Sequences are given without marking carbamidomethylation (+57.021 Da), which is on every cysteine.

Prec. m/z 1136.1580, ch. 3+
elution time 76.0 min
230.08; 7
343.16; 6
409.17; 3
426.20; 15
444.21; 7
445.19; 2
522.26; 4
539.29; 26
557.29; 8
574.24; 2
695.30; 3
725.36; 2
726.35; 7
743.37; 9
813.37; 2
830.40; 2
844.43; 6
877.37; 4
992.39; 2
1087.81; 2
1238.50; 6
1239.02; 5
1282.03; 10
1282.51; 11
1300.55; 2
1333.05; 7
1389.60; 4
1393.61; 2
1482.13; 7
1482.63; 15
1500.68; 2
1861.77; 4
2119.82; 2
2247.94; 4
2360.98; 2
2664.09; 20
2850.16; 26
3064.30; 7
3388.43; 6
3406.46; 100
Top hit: DNLTLWTSDLQEEGGDDQPKGDDM[Oxidation]RPEEAE
Est. probability: 0.90
Other possibilities: none found
PTMs: oxidation on M24
Precursor mass error: +2.8 ppm
Explained intensity: 86%
Termini: one end was not made by the enzyme
Order not shown by the fragments: D1-N2, L10-Q11, G14-Q18, P19-D22, M24-R25, P26-E30
Assigned peaks:
230.08 b(2)
343.16 b(3)
426.20 b(4)-H2O
444.21 b(4)
539.29 b(5)-H2O
557.29 b(5)
574.24 y(5)
695.30 y(12)++
725.36 b(6)-H2O
726.35 b(6)-NH3
743.37 b(6)
813.37 y(7)-CH4SO
844.43 b(7)
877.37 y(7)
992.39 y(8)
1238.50 y(22)++
1282.03 y(23)++
1389.60 y(12)
1482.13 y(26)++
1482.63 y(26)++ 13C
1861.77 y(17)
2119.82 y(19)
2360.98 y(21)
2664.09 y(24)
2850.16 y(25)
3064.30 y(27)
3406.46 precursor

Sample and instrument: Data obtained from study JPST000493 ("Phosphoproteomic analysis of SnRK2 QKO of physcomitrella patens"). Recorded for this sample: organism: Physcomitrella patens. For digestion, trypsin was used. Spectrometer: TripleTOF 5600.